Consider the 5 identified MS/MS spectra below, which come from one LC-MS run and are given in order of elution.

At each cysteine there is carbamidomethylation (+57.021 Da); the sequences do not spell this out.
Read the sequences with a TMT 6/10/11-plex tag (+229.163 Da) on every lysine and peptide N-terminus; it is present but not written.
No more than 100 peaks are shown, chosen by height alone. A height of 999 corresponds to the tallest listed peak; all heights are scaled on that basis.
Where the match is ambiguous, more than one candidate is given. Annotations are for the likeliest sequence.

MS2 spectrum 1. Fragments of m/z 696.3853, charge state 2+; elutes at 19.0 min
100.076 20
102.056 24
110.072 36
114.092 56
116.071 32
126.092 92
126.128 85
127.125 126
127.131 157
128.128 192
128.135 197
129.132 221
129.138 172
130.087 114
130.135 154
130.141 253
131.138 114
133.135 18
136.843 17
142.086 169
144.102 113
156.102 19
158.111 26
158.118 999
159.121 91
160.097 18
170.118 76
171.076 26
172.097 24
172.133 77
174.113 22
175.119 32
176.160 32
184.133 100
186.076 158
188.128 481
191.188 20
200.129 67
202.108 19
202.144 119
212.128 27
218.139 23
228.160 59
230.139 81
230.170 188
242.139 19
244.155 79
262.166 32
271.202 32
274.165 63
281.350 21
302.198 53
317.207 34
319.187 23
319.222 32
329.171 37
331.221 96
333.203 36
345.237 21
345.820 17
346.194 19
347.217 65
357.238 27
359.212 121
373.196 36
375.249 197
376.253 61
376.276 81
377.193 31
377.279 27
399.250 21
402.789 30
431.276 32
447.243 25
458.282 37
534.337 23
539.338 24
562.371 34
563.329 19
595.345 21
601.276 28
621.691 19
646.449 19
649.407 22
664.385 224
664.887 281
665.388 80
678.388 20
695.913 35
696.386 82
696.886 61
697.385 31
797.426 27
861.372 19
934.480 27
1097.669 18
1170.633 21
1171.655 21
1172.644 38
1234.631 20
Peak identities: 376.276 y1 +K, 539.338 y2 +Y, 797.426 y4 +EE, 934.480 y5 +H, 359.212 b1 +E, 458.282 b2 +V, 595.345 b3 +H, 331.221 a1, 696.386 parent²⁺, 102.056 imm. E, 110.072 imm. H, 230.170 tag ion, 126.128 reporter ion, 127.125 reporter ion, 127.131 reporter ion, 128.128 reporter ion, 128.135 reporter ion, 129.132 reporter ion, 129.138 reporter ion, 130.135 reporter ion, 130.141 reporter ion, 131.138 reporter ion, 377.279 y1 iso1, 696.886 parent²⁺ iso1, 697.385 parent²⁺ iso2
Best candidate: EVHEEYK, fairly high, 90%
Residues the ladder does not order: none

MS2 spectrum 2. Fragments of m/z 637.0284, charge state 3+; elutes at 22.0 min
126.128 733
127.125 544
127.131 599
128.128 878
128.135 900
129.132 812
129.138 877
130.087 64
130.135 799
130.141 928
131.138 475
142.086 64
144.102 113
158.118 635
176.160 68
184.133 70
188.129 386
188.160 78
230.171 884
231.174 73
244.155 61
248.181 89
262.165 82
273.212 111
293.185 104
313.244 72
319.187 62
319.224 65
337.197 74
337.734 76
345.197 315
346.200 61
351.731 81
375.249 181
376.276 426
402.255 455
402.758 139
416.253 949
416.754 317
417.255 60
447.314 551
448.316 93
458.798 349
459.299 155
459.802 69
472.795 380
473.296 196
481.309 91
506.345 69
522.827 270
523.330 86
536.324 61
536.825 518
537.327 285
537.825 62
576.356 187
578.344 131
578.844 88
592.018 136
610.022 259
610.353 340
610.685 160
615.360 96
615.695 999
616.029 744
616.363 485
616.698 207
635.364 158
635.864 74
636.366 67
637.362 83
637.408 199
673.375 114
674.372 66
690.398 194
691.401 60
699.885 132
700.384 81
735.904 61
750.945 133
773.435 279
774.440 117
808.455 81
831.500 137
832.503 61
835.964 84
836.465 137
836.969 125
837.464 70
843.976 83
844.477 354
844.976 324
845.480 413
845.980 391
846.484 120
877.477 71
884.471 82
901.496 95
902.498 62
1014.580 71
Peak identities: 376.276 y1 +K, 447.314 y2 +A, 576.356 y3 +E, 690.398 y4 +N, 345.197 b1 +D, 351.731 b2²⁺ +K, 831.500 b3 +E, 416.253 b3²⁺, 472.795 b4²⁺ +I, 536.825 b5²⁺ +Q, 673.375 y4-NH3, 773.435 y5-CH4SO, 901.496 y6-CH4SO, 1014.580 y7-CH4SO, 615.695 parent-CH4SO³⁺, 230.171 tag ion, 126.128 reporter ion, 127.125 reporter ion, 127.131 reporter ion, 128.128 reporter ion, 128.135 reporter ion, 129.132 reporter ion, 129.138 reporter ion, 130.135 reporter ion, 130.141 reporter ion, 131.138 reporter ion, 231.174 tag ion iso1, 346.200 b1 iso1, 416.754 b3²⁺ iso1, 417.255 b3²⁺ iso2, 448.316 y2 iso1, 473.296 b4²⁺ iso1, 537.327 b5²⁺ iso1, 537.825 b5²⁺ iso2, 616.029 parent-CH4SO³⁺ iso1, 616.363 parent-CH4SO³⁺ iso2, 616.698 parent-CH4SO³⁺ iso3, 674.372 y4-NH3 iso1, 691.401 y4 iso1, 774.440 y5-CH4SO iso1, 832.503 b3 iso1, 902.498 y6-CH4SO iso1
Best candidate: DKEIQM[Oxidation]NEAK, high, 99%
Residues the ladder does not order: none

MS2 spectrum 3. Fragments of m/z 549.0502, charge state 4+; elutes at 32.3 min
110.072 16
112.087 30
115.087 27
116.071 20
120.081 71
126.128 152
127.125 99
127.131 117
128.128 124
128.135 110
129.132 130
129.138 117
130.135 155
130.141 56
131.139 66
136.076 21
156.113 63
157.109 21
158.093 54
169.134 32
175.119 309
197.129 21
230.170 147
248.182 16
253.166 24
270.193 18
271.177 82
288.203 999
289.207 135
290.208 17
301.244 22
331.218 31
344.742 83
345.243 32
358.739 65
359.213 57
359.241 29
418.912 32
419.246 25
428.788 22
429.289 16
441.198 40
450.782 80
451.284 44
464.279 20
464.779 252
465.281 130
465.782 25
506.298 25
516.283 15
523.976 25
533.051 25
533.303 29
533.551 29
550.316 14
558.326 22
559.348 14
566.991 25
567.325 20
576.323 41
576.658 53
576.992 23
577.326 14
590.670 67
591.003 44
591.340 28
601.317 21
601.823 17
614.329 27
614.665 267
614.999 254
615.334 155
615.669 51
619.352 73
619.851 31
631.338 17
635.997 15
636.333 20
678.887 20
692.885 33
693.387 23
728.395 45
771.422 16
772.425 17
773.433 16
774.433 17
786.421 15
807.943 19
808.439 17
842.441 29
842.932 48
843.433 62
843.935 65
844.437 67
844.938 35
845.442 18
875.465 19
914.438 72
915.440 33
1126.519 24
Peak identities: 175.119 y1 +R, 288.203 y2 +I, 631.338 y5 +VED, 728.395 y6 +P, 875.465 y7 +F, 516.283 y8²⁺ +R, 359.213 b1 +E, 358.739 b2²⁺ +K, 464.779 b4²⁺ +PD, 635.997 b12³⁺, 157.109 y1-H2O, 158.093 y1-NH3, 270.193 y2-H2O, 271.177 y2-NH3, 331.218 a1, 533.051 parent-CH4SO⁴⁺, 169.134 internal PV-CO, 197.129 internal PV, 441.198 internal PVED, 112.087 imm. R-NH3, 120.081 imm. F, 230.170 tag ion, 126.128 reporter ion, 127.125 reporter ion, 127.131 reporter ion, 128.128 reporter ion, 128.135 reporter ion, 129.132 reporter ion, 129.138 reporter ion, 130.135 reporter ion, 130.141 reporter ion, 131.139 reporter ion, 289.207 y2 iso1, 290.208 y2 iso2, 359.241 b2²⁺ iso1, 465.281 b4²⁺ iso1, 465.782 b4²⁺ iso2, 533.303 parent-CH4SO⁴⁺ iso1, 533.551 parent-CH4SO⁴⁺ iso2, 636.333 b12³⁺ iso1
Best candidate: EKPDM[Oxidation]SRFPVEDIR, high, 99%
Residues the ladder does not order: P3-D4, M5-S6, V10-D12

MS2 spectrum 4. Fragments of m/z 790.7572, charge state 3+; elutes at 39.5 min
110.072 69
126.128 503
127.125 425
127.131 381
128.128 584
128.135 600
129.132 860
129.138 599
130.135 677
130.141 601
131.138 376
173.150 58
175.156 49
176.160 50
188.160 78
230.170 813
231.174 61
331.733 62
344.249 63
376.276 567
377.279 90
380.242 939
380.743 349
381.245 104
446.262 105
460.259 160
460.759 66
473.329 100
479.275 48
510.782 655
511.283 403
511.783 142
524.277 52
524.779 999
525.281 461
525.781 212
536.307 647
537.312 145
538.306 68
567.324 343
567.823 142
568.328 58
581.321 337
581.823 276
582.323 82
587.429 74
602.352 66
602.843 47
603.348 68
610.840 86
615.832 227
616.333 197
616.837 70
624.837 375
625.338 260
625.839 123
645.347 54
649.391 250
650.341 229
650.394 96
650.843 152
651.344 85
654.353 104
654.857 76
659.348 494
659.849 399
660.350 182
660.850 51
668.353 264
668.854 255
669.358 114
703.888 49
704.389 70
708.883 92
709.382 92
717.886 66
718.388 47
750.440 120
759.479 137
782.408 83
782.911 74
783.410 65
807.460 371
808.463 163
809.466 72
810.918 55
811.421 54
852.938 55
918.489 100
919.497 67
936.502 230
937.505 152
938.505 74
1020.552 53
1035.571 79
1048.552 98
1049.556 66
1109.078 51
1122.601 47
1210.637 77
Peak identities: 376.276 y1 +K, 536.307 y2 +C, 649.391 y3 +L, 750.440 y4 +T, 807.460 y5 +G, 936.502 y6 +E, 1035.571 y7 +V, 1122.601 y8 +S, 587.429 b1 +K, 759.479 b3 +GD, 380.242 b3²⁺, 460.259 b4²⁺ +C, 1048.552 b5 +E, 524.779 b5²⁺, 581.321 b6²⁺ +I, 624.837 b7²⁺ +S, 668.353 b8²⁺ +S, 717.886 b9²⁺ +V, 782.408 b10²⁺ +E, 810.918 b11²⁺ +G, 918.489 y6-H2O, 615.832 b7-H2O²⁺, 659.348 b8-H2O²⁺, 708.883 b9-H2O²⁺, 852.938 b12-NH3²⁺, 1020.552 a5, 230.170 tag ion, 126.128 reporter ion, 127.125 reporter ion, 127.131 reporter ion, 128.128 reporter ion, 128.135 reporter ion, 129.132 reporter ion, 129.138 reporter ion, 130.135 reporter ion, 130.141 reporter ion, 131.138 reporter ion, 231.174 tag ion iso1, 377.279 y1 iso1, 380.743 b3²⁺ iso1, 381.245 b3²⁺ iso2, 460.759 b4²⁺ iso1, 525.281 b5²⁺ iso1, 525.781 b5²⁺ iso2, 537.312 y2 iso1, 581.823 b6²⁺ iso1, 582.323 b6²⁺ iso2, 616.333 b7-H2O²⁺ iso1, 616.837 b7-H2O²⁺ iso2, 625.338 b7²⁺ iso1, 625.839 b7²⁺ iso2, 650.394 y3 iso1, 659.849 b8-H2O²⁺ iso1, 660.350 b8-H2O²⁺ iso2, 660.850 b8-H2O²⁺ iso3, 668.854 b8²⁺ iso1, 669.358 b8²⁺ iso2, 709.382 b9-H2O²⁺ iso1, 718.388 b9²⁺ iso1, 782.911 b10²⁺ iso1, 783.410 b10²⁺ iso2, 808.463 y5 iso1, 809.466 y5 iso2, 811.421 b11²⁺ iso1, 919.497 y6-H2O iso1, 937.505 y6 iso1, 938.505 y6 iso2, 1049.556 b5 iso1
Best candidate: KGDCEISSVEGTLCK, high, 99%
Residues the ladder does not order: G2-D3

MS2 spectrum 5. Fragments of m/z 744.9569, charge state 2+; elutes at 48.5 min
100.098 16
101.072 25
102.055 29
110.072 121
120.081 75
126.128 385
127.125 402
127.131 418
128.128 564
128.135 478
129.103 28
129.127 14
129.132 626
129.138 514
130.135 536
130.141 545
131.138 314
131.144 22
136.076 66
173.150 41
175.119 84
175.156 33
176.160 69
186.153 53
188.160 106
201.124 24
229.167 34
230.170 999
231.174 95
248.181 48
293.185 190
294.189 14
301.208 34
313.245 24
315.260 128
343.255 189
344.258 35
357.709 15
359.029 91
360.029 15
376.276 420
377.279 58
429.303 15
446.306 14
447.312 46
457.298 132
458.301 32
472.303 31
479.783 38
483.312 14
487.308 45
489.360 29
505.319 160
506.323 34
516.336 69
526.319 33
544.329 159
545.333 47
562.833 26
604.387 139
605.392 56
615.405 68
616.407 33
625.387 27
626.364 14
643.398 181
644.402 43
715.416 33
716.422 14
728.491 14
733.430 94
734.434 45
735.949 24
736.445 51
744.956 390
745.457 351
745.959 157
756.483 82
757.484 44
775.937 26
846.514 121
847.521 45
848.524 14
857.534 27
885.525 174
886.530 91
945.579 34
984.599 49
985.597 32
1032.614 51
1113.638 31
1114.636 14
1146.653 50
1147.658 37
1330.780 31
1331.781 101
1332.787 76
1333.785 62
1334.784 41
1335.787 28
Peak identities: 376.276 y1 +K, 505.319 y2 +E, 604.387 y3 +V, 733.430 y4 +E, 846.514 y5 +L, 945.579 y6 +V, 1032.614 y7 +S, 1146.653 y8 +N, 343.255 b1 +L, 457.298 b2 +N, 544.329 b3 +S, 643.398 b4 +V, 756.483 b5 +L, 885.525 b6 +E, 984.599 b7 +V, 1113.638 b8 +E, 487.308 y2-H2O, 715.416 y4-H2O, 526.319 b3-H2O, 625.387 b4-H2O, 315.260 a1, 429.303 a2, 516.336 a3, 615.405 a4, 728.491 a5, 857.534 a6, 735.949 parent-H2O²⁺, 736.445 parent-NH3²⁺, 744.956 parent²⁺, 102.055 imm. E, 230.170 tag ion, 126.128 reporter ion, 127.125 reporter ion, 127.131 reporter ion, 128.128 reporter ion, 128.135 reporter ion, 129.127 reporter ion, 129.132 reporter ion, 129.138 reporter ion, 130.135 reporter ion, 130.141 reporter ion, 131.138 reporter ion, 131.144 reporter ion, 231.174 tag ion iso1, 344.258 b1 iso1, 377.279 y1 iso1, 458.301 b2 iso1, 506.323 y2 iso1, 545.333 b3 iso1, 605.392 y3 iso1, 616.407 a4 iso1, 644.402 b4 iso1, 716.422 y4-H2O iso1, 734.434 y4 iso1, 745.457 parent²⁺ iso1, 745.959 parent²⁺ iso2, 757.484 b5 iso1, 847.521 y5 iso1, 848.524 y5 iso2, 886.530 b6 iso1, 985.597 b7 iso1, 1114.636 b8 iso1, 1147.658 y8 iso1
Best candidate: LNSVLEVEK, high, 99%
Residues the ladder does not order: none

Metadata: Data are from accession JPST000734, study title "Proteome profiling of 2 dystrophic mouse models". The biological source of the sample is Mus musculus. Muscle cryosections lysed in SDS, filter-aided digestion with trypsin, TMT10plex labelling, IPG-IEF pH 3.7-4.9 peptide fractionation; nanoLC C18 with DMSO/formic acid gradient, Q Exactive data-dependent top-5 HCD. Conditions of this sample: strain: C57BL/6 background; material: tibialis anterior muscle; health: mixed: healthy and Duchenne muscular dystrophy models; time: 16 weeks of age; multiplexed genotypes: wild type, mdx, mdx52 (3 mice each); fraction: IEF fraction 61. The sample was digested using trypsin. Mass spectrometer Q Exactive, fragmentation HCD.